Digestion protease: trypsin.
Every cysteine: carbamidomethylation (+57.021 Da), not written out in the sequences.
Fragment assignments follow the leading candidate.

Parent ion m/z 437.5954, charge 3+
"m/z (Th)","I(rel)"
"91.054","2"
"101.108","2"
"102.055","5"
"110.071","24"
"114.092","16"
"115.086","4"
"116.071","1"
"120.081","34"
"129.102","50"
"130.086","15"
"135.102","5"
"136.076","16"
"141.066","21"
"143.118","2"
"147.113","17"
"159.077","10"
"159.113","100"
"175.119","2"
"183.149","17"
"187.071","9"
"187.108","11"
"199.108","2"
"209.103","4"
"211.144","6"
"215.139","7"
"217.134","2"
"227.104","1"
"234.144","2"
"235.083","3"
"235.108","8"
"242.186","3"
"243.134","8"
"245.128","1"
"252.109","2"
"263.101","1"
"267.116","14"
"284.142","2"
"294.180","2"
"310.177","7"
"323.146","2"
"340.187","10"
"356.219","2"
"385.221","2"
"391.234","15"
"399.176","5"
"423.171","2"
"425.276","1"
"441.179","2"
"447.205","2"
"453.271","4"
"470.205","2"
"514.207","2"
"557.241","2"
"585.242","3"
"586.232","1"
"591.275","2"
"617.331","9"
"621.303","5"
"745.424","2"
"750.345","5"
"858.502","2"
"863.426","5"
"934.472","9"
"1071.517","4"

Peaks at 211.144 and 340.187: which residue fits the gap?
Difference 129.043, in line with glutamate (E) (residue mass 129.043).

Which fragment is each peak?
147.113 -> y1; 294.180 -> y2; 391.234 -> y3; 617.331 -> y5; 745.424 -> y6; 858.502 -> y7; 211.144 -> b2; 340.187 -> b3; 453.271 -> b4; 129.102 -> y1-H2O; 130.086 -> y1-NH3; 183.149 -> a2; 425.276 -> a4; 356.219 -> int(LEI); 101.108 -> immonium K; 102.055 -> immonium E; 120.081 -> immonium F

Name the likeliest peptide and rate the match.
PLEILKPEPFK
Conf.: secure

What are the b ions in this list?
b2, b3 and b4.

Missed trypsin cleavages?
No site was missed.